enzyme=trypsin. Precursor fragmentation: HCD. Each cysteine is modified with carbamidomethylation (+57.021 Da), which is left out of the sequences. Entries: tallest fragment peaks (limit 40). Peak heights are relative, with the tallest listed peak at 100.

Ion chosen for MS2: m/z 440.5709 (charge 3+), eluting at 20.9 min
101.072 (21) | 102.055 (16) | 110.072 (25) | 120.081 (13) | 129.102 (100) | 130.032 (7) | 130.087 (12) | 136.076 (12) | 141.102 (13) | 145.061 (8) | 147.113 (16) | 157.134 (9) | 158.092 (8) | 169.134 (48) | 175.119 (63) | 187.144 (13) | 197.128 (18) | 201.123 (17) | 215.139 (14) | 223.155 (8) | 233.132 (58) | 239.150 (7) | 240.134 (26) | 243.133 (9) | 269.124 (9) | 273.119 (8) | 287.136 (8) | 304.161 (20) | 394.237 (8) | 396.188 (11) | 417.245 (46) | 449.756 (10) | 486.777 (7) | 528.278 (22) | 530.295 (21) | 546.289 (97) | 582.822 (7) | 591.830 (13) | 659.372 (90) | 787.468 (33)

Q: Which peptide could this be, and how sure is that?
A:
  M(ox)ISGQKLEIER [0.99]

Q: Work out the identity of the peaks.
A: 101.072 imm(Q), 102.055 imm(E), 145.061 internal-SG, 158.092 y1-17, 175.119 y1, 197.128 b2-64, 201.123 internal-IS, 215.139 internal-LE-28, 233.132 a2, 243.133 internal-LE, 273.119 internal-SGQ, 287.136 y2-17, 304.161 y2, 394.237 y6^2, 417.245 y3, 449.756 y7-17^2, 486.777 y8^2, 528.278 y4-18, 530.295 y9^2, 546.289 y4, 659.372 y5, 787.468 y6

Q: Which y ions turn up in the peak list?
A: y1, y2, y3, y4, y5, y6, y8 and y9.

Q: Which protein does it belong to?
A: Kinesin-like protein KIF23 (KIF23, Q02241), residues 550 to 560.